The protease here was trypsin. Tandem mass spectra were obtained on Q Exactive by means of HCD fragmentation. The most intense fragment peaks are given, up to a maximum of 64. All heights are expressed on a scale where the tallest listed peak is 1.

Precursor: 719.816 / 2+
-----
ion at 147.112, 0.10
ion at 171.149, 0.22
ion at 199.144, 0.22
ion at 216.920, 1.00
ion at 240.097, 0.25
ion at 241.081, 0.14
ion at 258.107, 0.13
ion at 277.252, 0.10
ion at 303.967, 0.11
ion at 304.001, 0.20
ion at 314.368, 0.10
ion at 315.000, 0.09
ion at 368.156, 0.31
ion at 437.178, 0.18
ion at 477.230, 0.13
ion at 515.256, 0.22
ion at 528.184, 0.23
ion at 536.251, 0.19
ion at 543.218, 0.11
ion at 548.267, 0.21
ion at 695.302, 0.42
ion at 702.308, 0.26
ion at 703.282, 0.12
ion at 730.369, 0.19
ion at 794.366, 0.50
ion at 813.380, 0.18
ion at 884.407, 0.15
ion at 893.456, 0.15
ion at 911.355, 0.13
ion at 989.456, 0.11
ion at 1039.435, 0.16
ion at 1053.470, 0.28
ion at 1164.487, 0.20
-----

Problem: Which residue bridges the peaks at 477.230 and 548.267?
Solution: The match is alanine (A): gap 71.037, residue mass 71.037.

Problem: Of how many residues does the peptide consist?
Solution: Residue count: 12.

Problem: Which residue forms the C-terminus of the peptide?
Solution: Lysine (K).

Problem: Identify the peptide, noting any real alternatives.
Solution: EQQC[Carbamidomethyl]VVM[Oxidation]AENSK
Confidence: 0.90
Other candidates: none

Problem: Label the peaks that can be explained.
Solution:
y1: 147.112
y4: 477.230
y5: 548.267
y6: 695.302
y7: 794.366
y9: 1053.470
b2: 258.107
y7-CH4SO: 730.369
b2-H2O: 240.097
b2-NH3: 241.081
b3-H2O: 368.156
b4-H2O: 528.184
int VV-CO: 171.149
int VV: 199.144